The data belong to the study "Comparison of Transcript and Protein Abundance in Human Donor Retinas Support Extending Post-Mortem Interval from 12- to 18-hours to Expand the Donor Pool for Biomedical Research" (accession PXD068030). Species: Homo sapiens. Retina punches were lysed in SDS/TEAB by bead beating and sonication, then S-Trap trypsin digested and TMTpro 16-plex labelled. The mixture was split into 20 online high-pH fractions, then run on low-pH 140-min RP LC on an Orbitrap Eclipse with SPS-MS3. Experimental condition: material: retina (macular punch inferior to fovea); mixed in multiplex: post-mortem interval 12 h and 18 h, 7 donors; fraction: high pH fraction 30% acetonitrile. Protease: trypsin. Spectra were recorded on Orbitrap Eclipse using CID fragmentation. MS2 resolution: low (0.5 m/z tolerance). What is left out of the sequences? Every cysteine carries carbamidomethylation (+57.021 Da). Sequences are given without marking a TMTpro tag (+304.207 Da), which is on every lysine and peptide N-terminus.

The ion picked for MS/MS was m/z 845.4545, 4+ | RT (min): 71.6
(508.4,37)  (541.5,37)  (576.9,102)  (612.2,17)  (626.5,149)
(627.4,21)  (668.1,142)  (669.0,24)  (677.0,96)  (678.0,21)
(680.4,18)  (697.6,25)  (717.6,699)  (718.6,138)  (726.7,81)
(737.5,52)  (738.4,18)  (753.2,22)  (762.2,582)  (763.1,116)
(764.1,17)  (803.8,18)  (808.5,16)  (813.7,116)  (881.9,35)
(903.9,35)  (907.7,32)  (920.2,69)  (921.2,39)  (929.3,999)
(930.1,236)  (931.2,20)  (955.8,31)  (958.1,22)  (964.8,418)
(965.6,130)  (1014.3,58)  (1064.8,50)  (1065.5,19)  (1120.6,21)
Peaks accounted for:
ion	m/z
y4	680.4
y5 +G	737.5
y16²⁺	929.3
y17²⁺ +A	964.8
y18²⁺ +V	1014.3
y19²⁺ +T	1064.8
b9²⁺	576.9
b12²⁺ +VTV	726.7
b13²⁺ +A	762.2
y5 isotope	738.4
Best candidate: SSGPTSLFAVTVAPPGARQGQQ(deam)QAGGDGK
ID confidence: very low
Next best: SSGPTSLFAVTVAPPGARQGQQQ(deam)AGGDGK - very low; SSGPTSLFAVTVAPPGARQ(deam)GQQQAGGDGK - very low; SSGPTSLFAVTVAPPGAR(cit)QGQQQAGGDGK - very low
Measured neutral mass: 3377.789 Da